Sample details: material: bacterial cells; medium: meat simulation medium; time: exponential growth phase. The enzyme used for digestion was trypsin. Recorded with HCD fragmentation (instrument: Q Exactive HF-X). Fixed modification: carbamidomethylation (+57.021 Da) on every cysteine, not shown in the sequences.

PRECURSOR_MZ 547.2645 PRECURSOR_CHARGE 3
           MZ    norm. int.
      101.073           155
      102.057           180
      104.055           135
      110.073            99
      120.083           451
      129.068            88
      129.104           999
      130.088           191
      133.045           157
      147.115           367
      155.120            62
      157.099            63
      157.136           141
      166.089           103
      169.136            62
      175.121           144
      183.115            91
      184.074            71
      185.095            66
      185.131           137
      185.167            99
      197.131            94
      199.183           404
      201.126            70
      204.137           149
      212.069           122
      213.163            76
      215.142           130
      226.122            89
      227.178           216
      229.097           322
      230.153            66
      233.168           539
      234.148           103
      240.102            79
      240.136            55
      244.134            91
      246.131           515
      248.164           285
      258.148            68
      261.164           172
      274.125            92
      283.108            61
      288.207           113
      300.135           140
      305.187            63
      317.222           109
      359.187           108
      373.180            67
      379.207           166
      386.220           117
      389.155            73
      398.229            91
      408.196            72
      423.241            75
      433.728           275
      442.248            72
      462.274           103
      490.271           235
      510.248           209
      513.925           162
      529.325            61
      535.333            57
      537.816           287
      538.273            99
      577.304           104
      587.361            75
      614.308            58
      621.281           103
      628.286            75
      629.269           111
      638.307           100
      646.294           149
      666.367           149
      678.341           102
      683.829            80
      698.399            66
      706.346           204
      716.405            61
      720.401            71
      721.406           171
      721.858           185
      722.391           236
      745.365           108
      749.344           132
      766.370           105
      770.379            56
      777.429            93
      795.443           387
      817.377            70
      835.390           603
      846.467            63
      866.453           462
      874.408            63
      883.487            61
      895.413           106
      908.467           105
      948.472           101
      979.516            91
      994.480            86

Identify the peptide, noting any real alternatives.
CLDKEVEQQMMTK (0.99)

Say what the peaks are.
| m/z | ion |
|---|---|
| 129.10 | y1-H2O |
| 246.13 | a2 |
| 147.12 | y1 |
| 248.16 | y2 |
| 510.25 | y4 |
| 130.09 | y1-NH3 |
| 102.06 | imm. E |
| 379.21 | y3 |
| 133.05 | a1 |
| 101.07 | imm. Q |
| 646.29 | b5 |
| 104.06 | imm. M |
| 749.34 | y6-NH3 |
| 629.27 | b5-NH3 |
| 745.37 | b6 |
| 895.41 | y7 |
| 766.37 | y6 |
| 621.28 | y5-NH3 |
| 638.31 | y5 |
| 274.13 | b2 |
| 994.48 | y8 |
| 683.83 | y11^2 |
| 628.29 | b5-H2O |
| 389.16 | b3 |
| 230.15 | y2-H2O |
| 874.41 | b7 |

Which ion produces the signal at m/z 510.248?
Identity of m/z 510.248: y4 - the last 4 residues (MMTK), charge 1+.

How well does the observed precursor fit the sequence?
Taking 547.2545 as the calculated m/z, the error equals +18.3 ppm.

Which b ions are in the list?
b2, b3, b5, b6 and b7.